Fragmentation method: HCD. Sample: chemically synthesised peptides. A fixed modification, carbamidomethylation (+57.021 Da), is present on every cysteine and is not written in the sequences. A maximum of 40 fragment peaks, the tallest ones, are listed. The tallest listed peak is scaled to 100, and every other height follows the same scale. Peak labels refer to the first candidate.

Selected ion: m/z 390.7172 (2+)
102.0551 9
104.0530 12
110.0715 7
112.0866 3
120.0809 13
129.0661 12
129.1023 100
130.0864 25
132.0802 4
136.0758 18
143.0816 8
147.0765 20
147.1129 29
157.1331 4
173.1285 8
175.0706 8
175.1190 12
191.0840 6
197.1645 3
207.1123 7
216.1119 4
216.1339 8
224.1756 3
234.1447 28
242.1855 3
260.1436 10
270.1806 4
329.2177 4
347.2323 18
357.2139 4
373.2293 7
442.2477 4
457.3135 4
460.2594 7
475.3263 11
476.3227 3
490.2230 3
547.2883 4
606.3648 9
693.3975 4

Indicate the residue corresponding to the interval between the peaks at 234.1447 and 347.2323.
The residue mass of leucine or isoleucine (L/I) is 113.0841, which matches the gap of 113.0876.

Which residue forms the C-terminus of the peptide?
Lysine, i.e. K.

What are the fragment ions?
147.1129: y1 +K, 234.1447: y2 +S, 347.2323: y3 +L, 475.3263: y4 +K, 606.3648: y5 +M, 693.3975: y6 +S, 175.0706: b2 +SS, 547.2883: b5 +MKL, 129.1023: y1-H2O, 130.0864: y1-NH3, 216.1339: y2-H2O, 329.2177: y3-H2O, 457.3135: y4-H2O, 147.0765: a2, 242.1855: int(KL), 260.1436: int(MK), 373.2293: int(MKL), 460.2594: int(SMKL), 104.0530: Imm-M

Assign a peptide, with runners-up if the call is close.
* SSMKLSK, probability 0.99